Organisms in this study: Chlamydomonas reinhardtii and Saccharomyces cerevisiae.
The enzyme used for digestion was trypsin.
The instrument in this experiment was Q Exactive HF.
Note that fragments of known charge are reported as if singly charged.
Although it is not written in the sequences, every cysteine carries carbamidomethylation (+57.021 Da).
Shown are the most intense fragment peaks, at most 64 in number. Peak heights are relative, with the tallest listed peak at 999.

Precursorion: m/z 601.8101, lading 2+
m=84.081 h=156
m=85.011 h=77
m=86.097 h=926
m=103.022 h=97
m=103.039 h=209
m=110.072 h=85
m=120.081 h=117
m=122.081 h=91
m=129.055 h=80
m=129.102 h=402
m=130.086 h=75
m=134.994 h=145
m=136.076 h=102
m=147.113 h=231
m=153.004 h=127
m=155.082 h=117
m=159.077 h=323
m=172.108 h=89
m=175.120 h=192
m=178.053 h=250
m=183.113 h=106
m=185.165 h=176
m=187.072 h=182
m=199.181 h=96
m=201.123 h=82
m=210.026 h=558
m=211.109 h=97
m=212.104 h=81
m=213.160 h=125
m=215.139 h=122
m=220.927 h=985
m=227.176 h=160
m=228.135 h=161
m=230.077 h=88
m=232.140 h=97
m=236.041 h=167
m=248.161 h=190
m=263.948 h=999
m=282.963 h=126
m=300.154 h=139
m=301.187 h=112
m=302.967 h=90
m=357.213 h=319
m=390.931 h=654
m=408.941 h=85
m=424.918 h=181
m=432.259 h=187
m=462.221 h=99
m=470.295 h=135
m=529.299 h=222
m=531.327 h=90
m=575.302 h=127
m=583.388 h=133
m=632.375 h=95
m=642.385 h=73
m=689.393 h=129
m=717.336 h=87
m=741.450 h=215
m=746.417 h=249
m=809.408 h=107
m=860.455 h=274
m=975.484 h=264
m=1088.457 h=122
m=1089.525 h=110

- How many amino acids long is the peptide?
  It contains 12 residues.

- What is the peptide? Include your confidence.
  INDNGGTVSLGR (near certain)

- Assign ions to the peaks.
  175.120 y1
232.140 y2
432.259 y4
531.327 y5
632.375 y6
689.393 y7
746.417 y8
860.455 y9
975.484 y10
1089.525 y11
228.135 b2
211.109 b2-NH3
357.213 int. VSLG
86.097 immonium L/I

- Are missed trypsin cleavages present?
  No missed cleavages.

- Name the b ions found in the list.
  b2.